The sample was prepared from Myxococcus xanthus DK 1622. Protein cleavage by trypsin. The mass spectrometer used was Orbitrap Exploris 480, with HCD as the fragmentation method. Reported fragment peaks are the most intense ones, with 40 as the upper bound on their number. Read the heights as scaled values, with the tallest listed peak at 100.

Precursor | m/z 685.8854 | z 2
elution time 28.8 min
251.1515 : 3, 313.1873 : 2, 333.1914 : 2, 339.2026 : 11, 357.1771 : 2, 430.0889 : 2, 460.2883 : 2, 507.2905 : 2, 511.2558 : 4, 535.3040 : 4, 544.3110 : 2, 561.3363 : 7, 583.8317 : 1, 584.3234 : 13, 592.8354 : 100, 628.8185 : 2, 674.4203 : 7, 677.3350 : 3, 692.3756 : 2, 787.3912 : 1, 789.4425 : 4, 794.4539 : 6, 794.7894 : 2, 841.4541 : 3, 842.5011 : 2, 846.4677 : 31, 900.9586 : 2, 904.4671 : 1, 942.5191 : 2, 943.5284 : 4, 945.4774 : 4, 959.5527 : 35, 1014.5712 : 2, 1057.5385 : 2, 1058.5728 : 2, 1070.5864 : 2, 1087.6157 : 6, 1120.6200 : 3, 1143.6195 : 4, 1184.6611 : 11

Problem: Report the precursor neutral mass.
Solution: Applying (m/z − 1.00728) × 2 yields 1369.756 Da.

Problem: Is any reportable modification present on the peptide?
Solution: No, there is none to report.

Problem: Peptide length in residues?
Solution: Residues: 13.

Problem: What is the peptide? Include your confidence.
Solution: SVPQLGDITTAIR
Est. probability: 99%
Lower-ranked matches: nothing close

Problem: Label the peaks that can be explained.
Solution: 460.2883 is y_4 | 561.3363 is y_5 | 674.4203 is y_6 | 789.4425 is y_7 | 846.4677 is y_8 | 959.5527 is y_9 | 1087.6157 is y_10 | 544.3110 is y_10 2+ | 1184.6611 is y_11 | 592.8354 is y_11 2+ | 942.5191 is y_9-NH3 | 1070.5864 is y_10-NH3 | 535.3040 is y_10-H2O 2+ | 583.8317 is y_11-H2O 2+ | 584.3234 is y_11-NH3 2+ | 507.2905 is b_5-H2O | 339.2026 is internal-PQL

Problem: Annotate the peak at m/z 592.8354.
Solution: The annotation at m/z 592.8354 is y_11 2+, which stands for the last 11 residues (PQLGDITTAIR), charge 2+.